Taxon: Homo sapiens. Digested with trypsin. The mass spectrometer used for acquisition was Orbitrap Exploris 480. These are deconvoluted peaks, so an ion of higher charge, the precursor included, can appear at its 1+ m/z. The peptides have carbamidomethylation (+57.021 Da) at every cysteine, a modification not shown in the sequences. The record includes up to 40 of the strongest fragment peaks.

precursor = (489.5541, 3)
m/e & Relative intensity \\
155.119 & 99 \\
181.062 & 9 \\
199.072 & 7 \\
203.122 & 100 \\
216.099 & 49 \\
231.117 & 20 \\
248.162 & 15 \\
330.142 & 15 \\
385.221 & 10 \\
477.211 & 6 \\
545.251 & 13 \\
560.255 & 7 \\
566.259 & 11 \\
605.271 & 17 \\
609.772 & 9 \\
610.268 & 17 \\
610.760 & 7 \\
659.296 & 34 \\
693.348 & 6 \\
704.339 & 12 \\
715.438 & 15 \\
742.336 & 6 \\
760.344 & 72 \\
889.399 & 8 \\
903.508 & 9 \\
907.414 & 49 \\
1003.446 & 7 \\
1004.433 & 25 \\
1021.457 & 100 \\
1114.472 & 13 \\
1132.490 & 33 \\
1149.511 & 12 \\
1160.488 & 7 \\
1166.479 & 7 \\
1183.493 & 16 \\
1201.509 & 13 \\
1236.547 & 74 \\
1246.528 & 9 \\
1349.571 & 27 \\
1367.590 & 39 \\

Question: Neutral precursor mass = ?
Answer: Mass (neutral) 1465.640 Da, computed as (m/z − 1.00728) × 3.

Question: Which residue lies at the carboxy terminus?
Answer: It is lysine (K).

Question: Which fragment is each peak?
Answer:
248.162 y2 +TK
385.221 y3 +H
545.251 y4 +C
659.296 y5 +N
760.344 y6 +T
907.414 y7 +F
1021.457 y8 +N
1149.511 y9 +Q
1236.547 y10 +S
1367.590 y11 +M
231.117 b2 +VM
560.255 b5 +SQN
742.336 y6-H2O
889.399 y7-H2O
1003.446 y8-H2O
1004.433 y8-NH3
1132.490 y9-NH3
566.259 y9-H2O++
609.772 y10-H2O++
610.268 y10-NH3++
1349.571 y11-H2O
203.122 a2
216.099 SQ internal
330.142 SQN internal
477.211 SQNF internal

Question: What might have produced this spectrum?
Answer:
* VMSQNFTNCHTK | very strong, 99%